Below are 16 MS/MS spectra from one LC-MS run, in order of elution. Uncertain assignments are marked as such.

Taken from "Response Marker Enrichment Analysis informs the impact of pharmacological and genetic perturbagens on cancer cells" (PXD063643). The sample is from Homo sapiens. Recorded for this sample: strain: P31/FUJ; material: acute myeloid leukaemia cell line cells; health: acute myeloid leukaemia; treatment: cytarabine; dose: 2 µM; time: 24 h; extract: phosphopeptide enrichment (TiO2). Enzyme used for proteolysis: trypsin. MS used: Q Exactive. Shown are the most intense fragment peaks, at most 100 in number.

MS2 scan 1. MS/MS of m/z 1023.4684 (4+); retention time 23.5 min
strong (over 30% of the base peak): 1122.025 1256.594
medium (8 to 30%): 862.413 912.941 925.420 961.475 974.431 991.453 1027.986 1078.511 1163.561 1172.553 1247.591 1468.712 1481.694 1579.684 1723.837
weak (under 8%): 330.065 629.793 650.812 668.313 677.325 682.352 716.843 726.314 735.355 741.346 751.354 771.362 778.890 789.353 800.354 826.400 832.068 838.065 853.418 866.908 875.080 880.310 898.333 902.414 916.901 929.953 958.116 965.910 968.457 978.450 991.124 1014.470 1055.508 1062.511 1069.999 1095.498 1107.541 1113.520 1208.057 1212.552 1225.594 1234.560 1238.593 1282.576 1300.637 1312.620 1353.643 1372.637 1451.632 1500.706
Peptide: TQS[Phospho]EESRPQSLQQPATSTTETPASPAHTTPQTQSTSGR
How sure: 0.35
Also possible: T[Phospho]QSEESRPQSLQQPATSTTETPASPAHTTPQTQSTSGR - 0.30; TQSEES[Phospho]RPQSLQQPATSTTETPASPAHTTPQTQSTSGR - 0.20; TQSEESRPQS[Phospho]LQQPATSTTETPASPAHTTPQTQSTSGR - 0.05
Localization is not certain.
Peak annotations for the first candidate:
1256.594 → y25^2
1122.025 → y22^2
862.413 → y17^2
1172.553 → y23^2
1247.591 → y25-18^2
961.475 → y9
1481.694 → b13-98
1027.986 → y20^2
1579.684 → b13
1468.712 → y14
1163.561 → y11
1723.837 → y17
912.941 → y18^2
1078.511 → y21^2
650.812 → y12^2
1062.511 → y10
898.333 → b7
1451.632 → b12
1300.637 → y12
741.346 → b13-98^2
677.325 → b12-98^2
838.065 → y25^3
726.314 → b12^2
1208.057 → y24^2
968.457 → y19-18^2
853.418 → y17-18^2
800.354 → b7-98
1225.594 → b11-98
1353.643 → b12-98
1113.520 → y22-17^2
1069.999 → y21-17^2
682.352 → internal PQSLQQ
880.310 → b7-18

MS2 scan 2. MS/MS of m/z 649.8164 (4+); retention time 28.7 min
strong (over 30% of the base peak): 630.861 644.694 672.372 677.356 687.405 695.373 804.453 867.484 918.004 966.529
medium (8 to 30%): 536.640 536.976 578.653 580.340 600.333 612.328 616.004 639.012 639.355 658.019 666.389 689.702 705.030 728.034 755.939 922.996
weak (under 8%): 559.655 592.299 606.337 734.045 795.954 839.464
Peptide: GQLST[Phospho]PTGS[Phospho]PHLTTVHRPLPPSR
How sure: 0.50
Also possible: GQLS[Phospho]TPTGS[Phospho]PHLTTVHRPLPPSR - 0.35
Localization is not certain.
Peak annotations for the first candidate:
804.453 → y14^2
687.405 → y12^2
867.484 → y16-98^2
918.004 → y17-98^2
630.861 → y11^2
966.529 → y18-98^2
677.356 → y18^3
666.389 → y6
755.939 → y13^2
536.976 → y14^3 iso1
536.640 → y14^3
580.340 → y10^2
795.954 → y14-17^2
592.299 → y15^3

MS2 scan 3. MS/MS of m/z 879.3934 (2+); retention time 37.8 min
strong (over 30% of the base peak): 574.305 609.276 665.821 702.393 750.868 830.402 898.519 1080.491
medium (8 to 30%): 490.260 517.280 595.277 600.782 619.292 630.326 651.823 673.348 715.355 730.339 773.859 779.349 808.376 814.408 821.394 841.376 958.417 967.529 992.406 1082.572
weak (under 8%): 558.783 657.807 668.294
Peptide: LSDDFDS[Phospho]PVKGPLC[Carbamidomethyl]K
How sure: 0.99
Peak annotations:
830.402 → p-98^2
574.305 → y5
898.519 → y8
702.393 → y6
773.859 → y14-98^2
730.339 → y13-98^2
958.417 → b9-98
1082.572 → y10-98
517.280 → y4
967.529 → y9-98
779.349 → y13^2

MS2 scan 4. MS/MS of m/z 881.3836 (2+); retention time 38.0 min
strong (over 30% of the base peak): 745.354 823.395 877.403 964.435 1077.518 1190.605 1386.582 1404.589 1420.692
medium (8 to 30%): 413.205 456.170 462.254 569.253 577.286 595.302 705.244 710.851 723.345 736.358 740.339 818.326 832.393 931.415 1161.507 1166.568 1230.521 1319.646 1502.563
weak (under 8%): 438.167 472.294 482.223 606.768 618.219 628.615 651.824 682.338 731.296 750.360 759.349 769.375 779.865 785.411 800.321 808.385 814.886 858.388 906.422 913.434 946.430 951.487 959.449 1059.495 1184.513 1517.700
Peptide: SSS[Phospho]TELLSHYDSDIK
How sure: 0.50
Also possible: S[Phospho]SSTELLSHYDSDIK - 0.45
Localization is not certain.
Peak annotations for the first candidate:
964.435 → y8
1077.518 → y9
1190.605 → y10
745.354 → y13-98^2
1420.692 → y12
877.403 → y7
1404.589 → b13-98
710.851 → y12^2
832.393 → p-98^2
740.339 → y6
462.254 → y4
1319.646 → y11
577.286 → y5
1502.563 → b13
946.430 → y8-18

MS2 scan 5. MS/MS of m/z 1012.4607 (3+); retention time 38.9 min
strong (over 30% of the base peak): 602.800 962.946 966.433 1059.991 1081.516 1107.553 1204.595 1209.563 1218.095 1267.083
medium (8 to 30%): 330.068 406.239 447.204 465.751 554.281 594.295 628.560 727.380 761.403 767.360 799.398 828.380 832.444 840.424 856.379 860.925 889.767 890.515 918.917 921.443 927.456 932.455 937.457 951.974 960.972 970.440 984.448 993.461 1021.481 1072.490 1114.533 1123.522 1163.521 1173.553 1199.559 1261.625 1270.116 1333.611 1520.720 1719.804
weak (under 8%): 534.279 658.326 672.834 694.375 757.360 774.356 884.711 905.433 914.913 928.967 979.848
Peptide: NVDSSPETSPSVSPMPHSSS[Phospho]IANLQTASK
How sure: 0.50
Also possible: NVDSSPETSPSVSPMPHSS[Phospho]SIANLQTASK - 0.30
Localization is not certain.
Peak annotations for the first candidate:
1267.083 → y24^2
1059.991 → y20^2
1218.095 → y24-98^2
1209.563 → y23-18^2
1261.625 → y25-98^2
1520.720 → y14
761.403 → y7
1199.559 → y11
918.917 → b18^2
832.444 → y8
534.279 → y5

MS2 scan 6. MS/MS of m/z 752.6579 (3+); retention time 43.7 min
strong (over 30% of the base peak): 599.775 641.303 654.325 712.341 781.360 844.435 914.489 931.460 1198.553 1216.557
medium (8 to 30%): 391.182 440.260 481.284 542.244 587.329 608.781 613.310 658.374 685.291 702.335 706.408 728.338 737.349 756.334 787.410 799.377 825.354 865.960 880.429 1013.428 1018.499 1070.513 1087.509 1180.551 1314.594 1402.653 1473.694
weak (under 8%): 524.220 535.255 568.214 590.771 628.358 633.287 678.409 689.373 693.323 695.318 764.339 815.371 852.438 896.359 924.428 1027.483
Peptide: SPTMHQVQS[Phospho]PMLGS[Phospho]PSGNLK
How sure: 0.45
Also possible: SPTMHQVQS[Phospho]PMLGSPS[Phospho]GNLK - 0.10
Localization is not certain.
Peak annotations for the first candidate:
781.360 → b7
542.244 → y10^2
391.182 → b7^2
590.771 → y11^2
764.339 → b7-17

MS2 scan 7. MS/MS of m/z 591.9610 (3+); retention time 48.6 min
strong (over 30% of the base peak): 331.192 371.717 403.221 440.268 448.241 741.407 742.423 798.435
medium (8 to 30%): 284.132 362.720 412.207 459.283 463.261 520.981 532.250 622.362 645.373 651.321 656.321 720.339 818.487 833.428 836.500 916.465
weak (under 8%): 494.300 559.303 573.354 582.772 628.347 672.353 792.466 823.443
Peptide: RTS[Phospho]IIS[Phospho]LTPWKPSK
How sure: 0.50
Also possible: RT[Phospho]SIIS[Phospho]LTPWKPSK - 0.30; RTS[Phospho]IISLT[Phospho]PWKPSK - 0.10; RT[Phospho]SIISLT[Phospho]PWKPSK - 0.05
Localization is not certain.
Peak annotations for the first candidate:
742.423 → y6
371.717 → y6^2
331.192 → y3
440.268 → b4-98
720.339 → b6-98
833.428 → b7-98
651.321 → b5
645.373 → y5
628.347 → y5-17
559.303 → p-98^3

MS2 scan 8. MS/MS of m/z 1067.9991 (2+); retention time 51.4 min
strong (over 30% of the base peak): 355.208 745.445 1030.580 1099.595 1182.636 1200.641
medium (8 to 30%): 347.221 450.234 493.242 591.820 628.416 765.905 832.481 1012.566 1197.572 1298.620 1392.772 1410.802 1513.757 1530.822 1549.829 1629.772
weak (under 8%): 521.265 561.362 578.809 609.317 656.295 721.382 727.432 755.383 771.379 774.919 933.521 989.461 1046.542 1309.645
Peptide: TATVSS[Phospho]PLTS[Phospho]PTSPSTLSLK
How sure: 0.45
Also possible: TATVS[Phospho]SPLTS[Phospho]PTSPSTLSLK - 0.25; TAT[Phospho]VSSPLTS[Phospho]PTSPSTLSLK - 0.10; T[Phospho]ATVSSPLTS[Phospho]PTSPSTLSLK - 0.05
Localization is not certain.
Peak annotations for the first candidate:
1030.580 → y10
745.445 → y7
1099.595 → y11-98
1200.641 → y12-98
1298.620 → y12
832.481 → y8
1197.572 → y11
1410.802 → y14-98
1012.566 → y10-18
561.362 → y5
727.432 → y7-18
933.521 → y9

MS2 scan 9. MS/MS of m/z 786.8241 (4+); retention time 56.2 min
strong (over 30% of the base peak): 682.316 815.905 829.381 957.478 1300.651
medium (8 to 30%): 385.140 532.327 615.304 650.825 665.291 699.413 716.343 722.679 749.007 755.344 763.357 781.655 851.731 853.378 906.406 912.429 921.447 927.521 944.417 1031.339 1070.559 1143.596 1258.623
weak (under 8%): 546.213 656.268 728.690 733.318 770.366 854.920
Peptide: DTYS[Phospho]DRSGSSS[Phospho]PDSEITELKFPSINHD
How sure: 0.10
Also possible: DTY[Phospho]SDRSGSSS[Phospho]PDSEITELKFPSINHD - 0.10; DTYSDRS[Phospho]GSSS[Phospho]PDSEITELKFPSINHD - 0.10; DT[Phospho]YSDRSGSSS[Phospho]PDSEITELKFPSINHD - 0.05
Localization is not certain.
Peak annotations for the first candidate:
682.316 → y6
829.381 → y7
957.478 → y8
1300.651 → y11
385.140 → y3
921.447 → y16^2
1070.559 → y9
665.291 → y6-17
650.825 → y11^2
1031.339 → b9-18

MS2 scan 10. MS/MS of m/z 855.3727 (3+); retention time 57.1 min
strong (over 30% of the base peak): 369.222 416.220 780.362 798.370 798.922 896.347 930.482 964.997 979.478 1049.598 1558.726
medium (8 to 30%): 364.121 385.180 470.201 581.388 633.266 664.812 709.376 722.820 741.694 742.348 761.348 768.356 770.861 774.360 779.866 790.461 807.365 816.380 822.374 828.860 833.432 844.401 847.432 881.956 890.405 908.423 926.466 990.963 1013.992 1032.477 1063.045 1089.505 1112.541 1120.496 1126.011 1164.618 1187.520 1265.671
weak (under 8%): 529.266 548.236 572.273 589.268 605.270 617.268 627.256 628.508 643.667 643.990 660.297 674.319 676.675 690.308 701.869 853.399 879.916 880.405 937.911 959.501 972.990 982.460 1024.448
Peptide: TPADTGFAFPDWAYKPESS[Phospho]PGSR
How sure: 0.65
Also possible: TPADTGFAFPDWAYKPES[Phospho]SPGSR - 0.25
Localization is not certain.
Peak annotations for the first candidate:
798.370 → y8-98
416.220 → y4
1558.726 → y14-98
896.347 → y8
761.348 → b8
828.860 → y14^2
908.423 → b9
1120.496 → b11
779.866 → y14-98^2
990.963 → y18-98^2
1187.520 → y10
926.466 → y9-98
890.405 → b9-18
722.820 → y12^2
470.201 → internal PDWA
633.266 → internal PDWAY
937.911 → y16^2
982.460 → b18-18^2
853.399 → y15-98^2
690.308 → b7
572.273 → y6-98
1024.448 → y9

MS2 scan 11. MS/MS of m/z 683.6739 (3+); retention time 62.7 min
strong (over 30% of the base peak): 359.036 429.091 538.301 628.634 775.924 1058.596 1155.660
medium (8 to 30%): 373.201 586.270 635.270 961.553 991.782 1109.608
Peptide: ATDIPASAS[Phospho]PPPVAGVPFFK
How sure: 0.75
Also possible: ATDIPAS[Phospho]ASPPPVAGVPFFK - 0.10
Localization is not certain.
Peak annotations for the first candidate:
1058.596 → y10
538.301 → y4
775.924 → y16-98^2
1155.660 → y11
961.553 → y9

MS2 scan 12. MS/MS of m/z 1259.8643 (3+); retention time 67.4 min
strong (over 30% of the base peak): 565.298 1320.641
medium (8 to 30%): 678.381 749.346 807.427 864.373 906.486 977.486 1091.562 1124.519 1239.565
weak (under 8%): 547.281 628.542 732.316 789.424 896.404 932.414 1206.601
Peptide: VEKDYNDLFDGDDM[Oxidation]S[Phospho]NAGDFLNDNAVEIPSFSK
How sure: 0.90
Peak annotations:
565.298 → y5
1320.641 → y12
807.427 → y7
678.381 → y6
1124.519 → b9
906.486 → y8
1239.565 → b10
864.373 → b7
1091.562 → y10
749.346 → b6
547.281 → y5-18
1206.601 → y11
732.316 → b6-17

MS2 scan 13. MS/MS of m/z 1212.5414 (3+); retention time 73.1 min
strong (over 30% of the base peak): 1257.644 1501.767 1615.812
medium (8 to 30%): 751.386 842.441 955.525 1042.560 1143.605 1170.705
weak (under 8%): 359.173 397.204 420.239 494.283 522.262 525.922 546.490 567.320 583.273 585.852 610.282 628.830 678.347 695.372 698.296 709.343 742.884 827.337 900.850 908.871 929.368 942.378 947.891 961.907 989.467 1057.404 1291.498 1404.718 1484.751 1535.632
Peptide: IVS[Phospho]DGEDEDDSFKDTSSINPFNTSLFQFSSVK
How sure: 0.85
Peak annotations:
1501.767 → y13
1257.644 → y11
1615.812 → y14
1042.560 → y9
842.441 → y7
1143.605 → y10
751.386 → y13^2
955.525 → y8
695.372 → y6
1404.718 → y12
359.173 → internal NPF
1484.751 → y13-17
1057.404 → b10-98
583.273 → b6-98
397.204 → b4-98
1291.498 → b12-98
698.296 → b7-98
942.378 → b9-98
961.907 → b18-98^2
678.347 → y6-17
827.337 → b8-98

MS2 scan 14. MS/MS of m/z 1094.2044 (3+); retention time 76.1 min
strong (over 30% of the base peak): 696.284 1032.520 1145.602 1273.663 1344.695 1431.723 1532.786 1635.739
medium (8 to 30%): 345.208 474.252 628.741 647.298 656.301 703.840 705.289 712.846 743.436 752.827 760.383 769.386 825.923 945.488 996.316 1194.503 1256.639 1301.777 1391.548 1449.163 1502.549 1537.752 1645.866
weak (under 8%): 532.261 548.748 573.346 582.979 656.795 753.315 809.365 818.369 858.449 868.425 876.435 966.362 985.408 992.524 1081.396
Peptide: DRSGS[Phospho]GPTQDLNTILLTSAQLSSDVAVETPK
How sure: 0.40
Also possible: DRS[Phospho]GSGPTQDLNTILLTSAQLSSDVAVETPK - 0.35; DRSGSGPT[Phospho]QDLNTILLTSAQLSSDVAVETPK - 0.20
Localization is not certain.
Peak annotations for the first candidate:
1032.520 → y10
1532.786 → y15
1145.602 → y11
1431.723 → y14
696.284 → b13-18^2
1344.695 → y13
1273.663 → y12
1635.739 → b15
1256.639 → y12-17
945.488 → y9
705.289 → b13^2
1645.866 → y16
1537.752 → b15-98
345.208 → y3
752.827 → b14-18^2
769.386 → b15-98^2
656.301 → b13-98^2
825.923 → b16-98^2
712.846 → b14-98^2
474.252 → y4
743.436 → y7
1391.548 → b13-18
966.362 → b9
1081.396 → b10
818.369 → b15^2
753.315 → b14-17^2
809.365 → b15-18^2
858.449 → y8
876.435 → b17-98^2
548.748 → b11-98^2

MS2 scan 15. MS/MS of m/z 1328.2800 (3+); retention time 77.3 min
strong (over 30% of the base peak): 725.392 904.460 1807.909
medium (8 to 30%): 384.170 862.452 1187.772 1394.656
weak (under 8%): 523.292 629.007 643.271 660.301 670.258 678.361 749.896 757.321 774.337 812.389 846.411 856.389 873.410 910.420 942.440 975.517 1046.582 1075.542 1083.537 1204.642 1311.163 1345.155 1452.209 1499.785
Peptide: LLPNGDYLNVS[Phospho]PSDAVTT[Phospho]GTPPDFFSAALHPGGEPLR
How sure: 0.15
Also possible: LLPNGDYLNVS[Phospho]PSDAVT[Phospho]TGTPPDFFSAALHPGGEPLR - 0.10; LLPNGDYLNVS[Phospho]PSDAVTTGT[Phospho]PPDFFSAALHPGGEPLR - 0.10; LLPNGDYLNVS[Phospho]PS[Phospho]DAVTTGTPPDFFSAALHPGGEPLR - 0.05
Localization is not certain.
Peak annotations for the first candidate:
904.460 → y17^2
1807.909 → y17
725.392 → y7
862.452 → y8
1204.642 → y12
1075.542 → y21-98^2
660.301 → internal PNGDYL
1046.582 → y10
749.896 → y14^2

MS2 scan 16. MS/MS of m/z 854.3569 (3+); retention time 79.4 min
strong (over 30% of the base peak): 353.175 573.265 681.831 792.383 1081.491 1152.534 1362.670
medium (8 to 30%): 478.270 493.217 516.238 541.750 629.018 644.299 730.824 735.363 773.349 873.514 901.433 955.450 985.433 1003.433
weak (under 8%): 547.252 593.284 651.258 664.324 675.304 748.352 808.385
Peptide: [Acetyl]-S[Phospho]LQYGAEETPLAGS[Phospho]YGAADSFPK
How sure: 0.99
Peak annotations:
1081.491 → y11-98
1362.670 → y14-98
353.175 → b3-98
1152.534 → y12-98
792.383 → y8
573.265 → b5-98
681.831 → y14-98^2
644.299 → b6-98
773.349 → b7-98
516.238 → b4-98
955.450 → y9
730.824 → y14^2
478.270 → y4
735.363 → y7
1003.433 → b9-98
593.284 → y5
664.324 → y6